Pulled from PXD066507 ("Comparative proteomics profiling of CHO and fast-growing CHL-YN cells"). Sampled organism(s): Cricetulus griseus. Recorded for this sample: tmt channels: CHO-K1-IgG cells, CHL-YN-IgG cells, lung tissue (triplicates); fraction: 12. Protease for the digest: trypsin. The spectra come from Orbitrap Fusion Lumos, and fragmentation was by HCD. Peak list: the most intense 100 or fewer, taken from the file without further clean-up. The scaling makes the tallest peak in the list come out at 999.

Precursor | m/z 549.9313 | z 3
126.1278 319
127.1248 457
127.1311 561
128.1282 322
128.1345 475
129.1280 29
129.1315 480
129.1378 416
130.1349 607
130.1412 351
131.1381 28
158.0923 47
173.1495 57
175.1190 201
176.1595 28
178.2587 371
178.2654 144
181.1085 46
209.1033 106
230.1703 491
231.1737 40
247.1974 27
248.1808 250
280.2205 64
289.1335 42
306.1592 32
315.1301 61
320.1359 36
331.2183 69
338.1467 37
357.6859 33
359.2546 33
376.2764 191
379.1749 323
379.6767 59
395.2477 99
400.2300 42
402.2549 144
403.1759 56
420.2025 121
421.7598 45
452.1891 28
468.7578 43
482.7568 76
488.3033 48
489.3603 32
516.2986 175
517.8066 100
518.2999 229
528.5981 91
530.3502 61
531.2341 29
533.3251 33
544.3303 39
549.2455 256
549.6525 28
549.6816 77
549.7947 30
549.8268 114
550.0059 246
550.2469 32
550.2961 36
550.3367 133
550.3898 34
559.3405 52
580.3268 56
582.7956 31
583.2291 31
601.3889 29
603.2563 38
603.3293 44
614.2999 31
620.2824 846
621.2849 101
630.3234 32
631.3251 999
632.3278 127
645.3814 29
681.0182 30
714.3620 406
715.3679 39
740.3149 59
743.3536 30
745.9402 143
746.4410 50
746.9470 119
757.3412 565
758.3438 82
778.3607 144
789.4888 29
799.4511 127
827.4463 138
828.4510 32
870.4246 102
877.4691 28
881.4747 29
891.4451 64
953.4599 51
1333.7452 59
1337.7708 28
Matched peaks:
126.13 tag reporter
127.12 tag reporter
127.13 tag reporter
128.13 tag reporter
128.13 tag reporter
129.13 tag reporter
129.13 tag reporter
129.14 tag reporter
130.13 tag reporter
130.14 tag reporter
131.14 tag reporter
158.09 y1-17
175.12 y1
181.11 int. HA-28
209.10 int. HA
230.17 tag ion
231.17 tag ion iso1
289.13 y2-17
306.16 y2
315.13 int. AEN
320.14 int. HAE-18
331.22 b1
338.15 int. HAE
379.17 y6^2+
379.68 y6^2+ iso1
402.25 b2
403.18 y3-17
420.20 y3
452.19 int. HAEN
488.30 a3
516.30 b3
528.60 parent-64^3+
531.23 y4-18
603.26 y5-17
603.33 a4
614.30 b4-17
620.28 y5
621.28 y5 iso1
631.33 b4
632.33 b4 iso1
714.36 b5-64
715.37 b5-64 iso1
740.31 y6-17
757.34 y6
758.34 y6 iso1
778.36 b5
827.45 b6-64
828.45 b6-64 iso1
870.42 y7
891.45 b6
953.46 y8-64
Rank 1: (tmt)-TANDM(ox)IHAENMR
Reliability: 0.99
Could also be: none
Mods: a TMT 6/10/11-plex tag on the N-terminus and oxidation on M5
Chemical formula: C63[13C]4H111N20[15N]O23S2
Calculated mass: 1646.7708 Da
Explained intensity: 72%
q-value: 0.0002
Measured neutral mass: 1646.772 Da
Order not fixed by the main ion series: A8-E9